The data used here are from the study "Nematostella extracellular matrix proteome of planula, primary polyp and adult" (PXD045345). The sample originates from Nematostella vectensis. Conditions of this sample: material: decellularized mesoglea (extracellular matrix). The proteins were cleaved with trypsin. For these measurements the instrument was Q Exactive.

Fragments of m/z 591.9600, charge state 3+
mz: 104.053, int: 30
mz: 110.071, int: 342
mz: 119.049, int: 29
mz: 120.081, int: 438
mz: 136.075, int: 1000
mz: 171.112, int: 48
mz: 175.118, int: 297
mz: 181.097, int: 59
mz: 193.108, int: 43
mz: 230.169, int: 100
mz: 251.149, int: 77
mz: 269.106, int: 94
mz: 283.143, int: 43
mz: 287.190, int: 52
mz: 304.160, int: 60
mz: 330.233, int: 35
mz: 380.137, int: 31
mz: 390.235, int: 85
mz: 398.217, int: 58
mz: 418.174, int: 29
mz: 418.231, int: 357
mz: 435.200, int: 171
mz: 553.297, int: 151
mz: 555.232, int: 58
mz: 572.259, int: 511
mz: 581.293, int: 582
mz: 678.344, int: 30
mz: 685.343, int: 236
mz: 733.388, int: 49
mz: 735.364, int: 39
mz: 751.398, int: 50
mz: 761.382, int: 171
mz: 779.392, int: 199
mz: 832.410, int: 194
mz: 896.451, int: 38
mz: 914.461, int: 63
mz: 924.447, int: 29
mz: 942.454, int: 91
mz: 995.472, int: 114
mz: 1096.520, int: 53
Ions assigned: 175.118 is y1 | 304.160 is y2 | 435.200 is y3 | 572.259 is y4 | 685.343 is y5 | 832.410 is y6 | 995.472 is y7 | 1096.520 is y8 | 287.190 is b1 | 418.231 is b2 | 581.293 is b3 | 678.344 is b4 | 779.392 is b5 | 942.454 is b6 | 418.174 is y3-NH3 | 555.232 is y4-NH3 | 761.382 is b5-H2O | 924.447 is b6-H2O | 390.235 is a2 | 553.297 is a3 | 751.398 is a5 | 914.461 is a6 | 251.149 is int(LH) | 269.106 is int(HM) | 398.217 is int(FLH) | 104.053 is immonium M | 110.071 is immonium H | 120.081 is immonium F | 136.075 is immonium Y | 230.169 is whole tag
Best match: [+229.1629]-GMYPTYFLHMER
Match confidence: confident, 99%
Mods: a TMT 6/10/11-plex tag on the N-terminus
Calculated mass: 1772.8581 Da
Matched intensity: 93%
Source protein: Tubby-like protein (NEMVEDRAFT_v1g113757, A7SD12)
Residues: 23-34
Taxon: Nematostella vectensis
Order taken from the database: none